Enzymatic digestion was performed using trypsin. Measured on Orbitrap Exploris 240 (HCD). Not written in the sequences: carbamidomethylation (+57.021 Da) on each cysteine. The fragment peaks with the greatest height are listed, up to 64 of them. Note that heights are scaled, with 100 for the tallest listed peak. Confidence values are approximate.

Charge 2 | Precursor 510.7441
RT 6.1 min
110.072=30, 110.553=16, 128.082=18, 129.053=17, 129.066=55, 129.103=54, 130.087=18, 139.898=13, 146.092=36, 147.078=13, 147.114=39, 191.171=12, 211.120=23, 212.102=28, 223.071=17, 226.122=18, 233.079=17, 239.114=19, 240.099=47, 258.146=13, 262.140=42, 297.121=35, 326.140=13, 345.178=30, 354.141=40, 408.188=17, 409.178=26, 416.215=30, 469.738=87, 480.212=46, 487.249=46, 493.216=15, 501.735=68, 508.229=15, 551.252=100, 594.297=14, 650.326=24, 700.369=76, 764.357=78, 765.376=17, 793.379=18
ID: QQGGVAAM[+15.9949]DK (99%)
PTMs: oxidation on M8
Mass error: +3.0 ppm
Backbone bonds with an ion: 7 of 9
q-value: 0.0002
Observed mass: 1019.474 Da
Fragment assignments:
| m/z | ion |
|---|---|
| 129.103 | y1-H2O |
| 130.087 | y1-NH3 |
| 147.114 | y1 |
| 239.114 | b2-H2O |
| 240.099 | b2-NH3 |
| 262.140 | y2 |
| 297.121 | b3-NH3 |
| 345.178 | y3-CH4SO |
| 354.141 | b4-NH3 |
| 409.178 | y3 |
| 416.215 | y4-CH4SO |
| 480.212 | y4 |
| 487.249 | y5-CH4SO |
| 501.735 | p-H2O(2+) |
| 551.252 | y5 |
| 594.297 | b7-H2O |
| 650.326 | y6 |
| 700.369 | y8-CH4SO |
| 764.357 | y8 |